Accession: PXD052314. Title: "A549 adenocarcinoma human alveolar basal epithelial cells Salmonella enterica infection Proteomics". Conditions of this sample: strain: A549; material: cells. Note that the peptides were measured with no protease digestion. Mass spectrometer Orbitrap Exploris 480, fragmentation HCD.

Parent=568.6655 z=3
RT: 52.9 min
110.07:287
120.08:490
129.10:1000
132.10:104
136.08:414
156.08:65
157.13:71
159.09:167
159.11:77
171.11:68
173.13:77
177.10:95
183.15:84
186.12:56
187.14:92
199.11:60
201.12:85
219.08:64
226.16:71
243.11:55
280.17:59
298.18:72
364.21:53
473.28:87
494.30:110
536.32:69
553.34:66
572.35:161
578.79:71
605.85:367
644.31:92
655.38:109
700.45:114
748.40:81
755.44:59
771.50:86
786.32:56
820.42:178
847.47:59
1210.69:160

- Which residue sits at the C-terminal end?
  It is valine (V).

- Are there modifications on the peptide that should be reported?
  No modification to report.

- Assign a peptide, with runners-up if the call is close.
  PPTVVPGGDLAKVQRAV
Probability: 99%

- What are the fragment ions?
  y2-H2O (171.11), b2-H2O (177.10), int(PTV-H2O) (280.17), int(PTV) (298.18), y4 (473.28), b5 (494.30), y16³⁺ (536.32), y5 (572.35), y12²⁺ (605.85), y13²⁺ (655.38), y6 (700.45), y15²⁺ (755.44), b9 (820.42), y12 (1210.69)